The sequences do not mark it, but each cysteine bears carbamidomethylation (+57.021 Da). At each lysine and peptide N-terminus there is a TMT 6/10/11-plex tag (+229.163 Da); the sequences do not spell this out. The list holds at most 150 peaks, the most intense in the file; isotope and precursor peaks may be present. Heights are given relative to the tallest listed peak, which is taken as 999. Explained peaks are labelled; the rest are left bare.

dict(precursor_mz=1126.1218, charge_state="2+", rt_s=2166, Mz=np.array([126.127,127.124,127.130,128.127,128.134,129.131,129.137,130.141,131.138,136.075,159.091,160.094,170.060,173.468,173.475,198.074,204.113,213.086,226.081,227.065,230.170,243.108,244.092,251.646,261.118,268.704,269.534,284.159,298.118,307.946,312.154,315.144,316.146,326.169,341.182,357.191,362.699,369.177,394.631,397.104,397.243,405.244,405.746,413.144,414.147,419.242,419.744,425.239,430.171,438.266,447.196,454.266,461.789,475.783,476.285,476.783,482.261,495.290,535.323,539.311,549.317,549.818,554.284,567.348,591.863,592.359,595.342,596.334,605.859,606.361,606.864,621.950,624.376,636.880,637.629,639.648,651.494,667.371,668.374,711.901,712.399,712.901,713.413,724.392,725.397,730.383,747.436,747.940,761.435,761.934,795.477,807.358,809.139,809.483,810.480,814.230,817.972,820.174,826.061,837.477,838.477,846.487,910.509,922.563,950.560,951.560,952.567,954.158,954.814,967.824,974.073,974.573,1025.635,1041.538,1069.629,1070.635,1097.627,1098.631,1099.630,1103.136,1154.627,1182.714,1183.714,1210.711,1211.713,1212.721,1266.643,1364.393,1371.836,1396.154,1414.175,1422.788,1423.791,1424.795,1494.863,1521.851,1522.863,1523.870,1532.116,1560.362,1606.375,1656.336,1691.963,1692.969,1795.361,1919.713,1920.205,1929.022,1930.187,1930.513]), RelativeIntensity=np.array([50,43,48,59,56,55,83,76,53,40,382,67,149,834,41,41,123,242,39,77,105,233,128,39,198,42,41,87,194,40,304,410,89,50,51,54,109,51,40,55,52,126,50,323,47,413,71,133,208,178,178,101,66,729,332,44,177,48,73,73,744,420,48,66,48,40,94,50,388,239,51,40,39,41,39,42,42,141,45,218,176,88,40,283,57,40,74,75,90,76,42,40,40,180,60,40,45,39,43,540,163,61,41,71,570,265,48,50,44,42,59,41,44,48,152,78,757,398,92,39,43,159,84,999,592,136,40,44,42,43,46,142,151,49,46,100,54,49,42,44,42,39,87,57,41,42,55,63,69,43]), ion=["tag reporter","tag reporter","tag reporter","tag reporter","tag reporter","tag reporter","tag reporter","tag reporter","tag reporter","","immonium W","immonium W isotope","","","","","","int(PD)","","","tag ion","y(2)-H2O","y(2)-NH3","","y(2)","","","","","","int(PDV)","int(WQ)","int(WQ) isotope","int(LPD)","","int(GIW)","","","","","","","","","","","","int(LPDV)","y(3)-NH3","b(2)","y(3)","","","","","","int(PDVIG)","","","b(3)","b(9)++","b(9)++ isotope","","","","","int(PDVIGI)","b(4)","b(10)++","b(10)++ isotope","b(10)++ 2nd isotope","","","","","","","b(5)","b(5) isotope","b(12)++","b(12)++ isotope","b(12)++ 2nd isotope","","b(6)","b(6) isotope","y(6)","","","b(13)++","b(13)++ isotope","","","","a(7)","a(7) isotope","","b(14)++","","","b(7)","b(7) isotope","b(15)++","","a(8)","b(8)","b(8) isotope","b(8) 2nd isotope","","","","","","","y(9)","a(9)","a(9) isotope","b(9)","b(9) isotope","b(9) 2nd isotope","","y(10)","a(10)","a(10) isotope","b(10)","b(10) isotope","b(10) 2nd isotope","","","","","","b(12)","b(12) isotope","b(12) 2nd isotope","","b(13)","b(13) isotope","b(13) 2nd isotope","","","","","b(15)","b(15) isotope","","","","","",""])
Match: AHTGAGILFLPDVIGIWQN, 0.99
Theoretical neutral mass: 2250.2364 Da; Explained intensity: 67%; Bond coverage: 15 of 18; Protein: Putative cytoplasm protein (CTHT_0039900, G0S8P8); Organism: Chaetomium thermophilum; Observed mass: 2250.229 Da; Order not shown by the fragments: A1-H2, P11-D12, Q18-N19

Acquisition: Taxonomy: Thermochaetoides thermophila. Sample conditions: strain: CGMCC 3.17990; material: mycelium; medium: CCM medium; time: 3 days growth; temperature: 30, 50 and 55 °C mixed in one TMT set; fraction: 4. Enzyme: trypsin. MS instrument: Q Exactive Plus | fragmentation: HCD.